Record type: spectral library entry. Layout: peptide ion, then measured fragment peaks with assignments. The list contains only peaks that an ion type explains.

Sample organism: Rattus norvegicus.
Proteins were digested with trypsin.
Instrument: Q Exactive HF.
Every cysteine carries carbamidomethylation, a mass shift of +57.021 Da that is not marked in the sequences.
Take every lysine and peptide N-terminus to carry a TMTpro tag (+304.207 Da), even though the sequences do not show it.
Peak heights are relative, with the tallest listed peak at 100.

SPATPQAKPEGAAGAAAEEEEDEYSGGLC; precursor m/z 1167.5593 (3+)
136.076: 5 <imm. Y>
179.048: 35 <y1>
202.082: 4 <internal SGG>
226.119: 3 <internal PQ>
245.077: 3 <internal ED>
292.133: 10 <y2>
305.215: 7 <cleaved tag>
315.166: 5 <internal SGGL>
349.154: 3 <y3>
364.252: 2 <a1>
392.246: 25 <b1>
406.176: 5 <y4>
493.208: 7 <y5>
560.337: 11 <b3>
633.389: 3 <a4>
656.270: 5 <y6>
661.384: 28 <b4>
729.457: 8 <internal PQAK>
886.495: 6 <b6>
957.533: 6 <b7>
1361.840: 11 <a8>
1371.820: 3 <b8-18>
1389.835: 100 <b8>
1615.930: 12 <b10>
1715.994: 7 <a12>
1743.988: 19 <b12>
1815.026: 19 <b13>
ID confidence: 99%

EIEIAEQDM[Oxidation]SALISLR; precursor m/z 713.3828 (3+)
158.092: 2 <y1-17>
173.092: 3 <internal AE-28>
173.128: 2 <internal IS-28>
175.119: 10 <y1>
201.087: 6 <internal AE>
201.123: 2 <internal IS>
244.093: 3 <internal QD>
263.070: 2 <internal DM[Oxidation]>
288.203: 4 <y2>
305.214: 2 <cleaved tag>
358.209: 3 <y3-17>
375.235: 22 <y3>
406.262: 2 <a1>
434.257: 16 <b1>
444.172: 2 <internal AEQD>
488.319: 15 <y4>
519.346: 2 <a2>
547.341: 18 <b2>
601.403: 17 <y5>
648.389: 7 <a3>
672.440: 17 <y6>
676.384: 100 <b3>
741.462: 4 <y7-18>
759.471: 33 <y7>
771.458: 2 <b4-18>
789.468: 50 <b4>
832.509: 2 <a5>
842.509: 17 <y8-64>
860.504: 33 <b5>
906.508: 7 <y8>
957.536: 26 <y9-64>
961.553: 2 <a6>
989.548: 18 <b6>
1021.534: 10 <y9>
1085.595: 13 <y10-64>
1117.607: 4 <b7>
1131.582: 4 <y10-18>
1132.567: 2 <y10-17>
1149.594: 5 <y10>
1214.636: 9 <y11-64>
1232.631: 6 <b8>
1260.618: 2 <y11-18>
1278.635: 3 <y11>
1285.675: 5 <y12-64>
ID confidence: 99%

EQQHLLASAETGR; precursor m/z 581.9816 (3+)
110.071: 100 <imm. H>
112.087: 2 <imm. R-17>
158.092: 4 <y1-17>
159.076: 2 <internal AS>
175.119: 6 <y1>
215.114: 2 <y2-17>
223.155: 4 <internal HL-28>
232.140: 2 <y2>
251.150: 4 <internal HL>
305.214: 4 <cleaved tag>
316.162: 4 <y3-17>
333.188: 10 <y3>
405.215: 1 <b4-18(2+)>
406.262: 1 <a1>
434.257: 16 <b1>
462.228: 2 <y4>
533.268: 6 <y5>
534.321: 3 <a2>
544.304: 2 <b2-18>
562.315: 26 <b2>
620.300: 24 <y6>
662.380: 13 <a3>
690.374: 92 <b3>
691.336: 52 <y7>
799.438: 43 <a4>
804.421: 99 <y8>
810.405: 6 <b4-17>
827.432: 61 <b4>
899.490: 2 <y9-18>
912.522: 8 <a5>
917.505: 48 <y9>
940.516: 17 <b5>
1053.605: 5 <b6>
1054.564: 14 <y10>
1182.623: 3 <y11>
1193.659: 2 <b8-18>
1310.680: 2 <y12>
1743.931: 6 <precursor>
ID confidence: 99%

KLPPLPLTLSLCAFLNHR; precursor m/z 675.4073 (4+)
110.071: 2 <imm. H>
120.081: 5 <imm. F>
175.119: 6 <y1>
183.149: 5 <internal LP-28>
187.144: 2 <internal LT-28>
211.144: 4 <internal LP>
215.139: 2 <internal LT>
294.181: 9 <internal PLT-18>
305.214: 3 <cleaved tag>
308.197: 2 <internal LPP>
312.177: 2 <y2>
312.192: 4 <internal PLT>
409.194: 2 <y3-17>
426.220: 3 <y3>
518.333: 1 <internal PPLPL>
539.304: 5 <y4>
686.373: 10 <y5>
737.516: 8 <b1>
757.410: 14 <y6>
822.605: 2 <a2>
850.600: 40 <b2>
900.413: 4 <y7-17>
917.440: 26 <y7>
947.653: 9 <b3>
1016.710: 7 <a4>
1030.524: 11 <y8>
1044.705: 2 <b4>
1100.532: 2 <y9-17>
1117.557: 18 <y9>
1129.795: 20 <a5>
1157.789: 100 <b5>
1230.641: 6 <y10>
1254.842: 3 <b6>
1331.688: 5 <y11>
1339.932: 3 <a7>
1367.926: 13 <b7>
1444.772: 1 <y12>
1450.964: 11 <b8-18>
1468.974: 9 <b8>
1541.824: 2 <y13>
1651.080: 4 <b10-18>
ID confidence: 99%